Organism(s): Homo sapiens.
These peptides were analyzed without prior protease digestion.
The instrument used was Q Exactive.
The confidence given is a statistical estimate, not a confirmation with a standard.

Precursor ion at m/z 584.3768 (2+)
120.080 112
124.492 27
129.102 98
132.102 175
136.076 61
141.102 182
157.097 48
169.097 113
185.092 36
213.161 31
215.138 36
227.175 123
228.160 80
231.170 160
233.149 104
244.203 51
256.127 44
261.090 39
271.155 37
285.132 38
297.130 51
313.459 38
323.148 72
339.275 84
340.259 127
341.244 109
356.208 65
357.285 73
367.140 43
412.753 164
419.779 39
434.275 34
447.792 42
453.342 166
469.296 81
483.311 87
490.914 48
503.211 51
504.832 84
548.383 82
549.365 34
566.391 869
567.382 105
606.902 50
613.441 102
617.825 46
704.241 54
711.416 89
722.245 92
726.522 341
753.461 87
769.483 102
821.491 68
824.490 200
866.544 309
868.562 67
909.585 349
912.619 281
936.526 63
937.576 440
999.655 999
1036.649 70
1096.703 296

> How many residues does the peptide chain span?
11 residues in total.

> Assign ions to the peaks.
132.102: y1+ +L
231.170: y2+ +V
613.441: y5+ +RII
726.522: y6+ +L
912.619: y8+ +SV
999.655: y9+ +S
1096.703: y10+ +P
169.097: b2+ +AP
256.127: b3+ +S
711.416: b7+
356.208: b7++
824.490: b8+ +I
412.753: b8++
937.576: b9+ +I
469.296: b9++
1036.649: b10+ +V
213.161: y2-H2O+
141.102: a2+
909.585: a9+
157.097: internal PS-CO
185.092: internal PS
227.175: internal II

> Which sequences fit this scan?
APSSVLRIIVL (confidence 99%)

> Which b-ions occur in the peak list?
b2, b3, b7, b8, b9 and b10.

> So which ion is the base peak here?
At m/z 999.655: y9+, corresponding to the last 9 residues (SSVLRIIVL), charge 1+.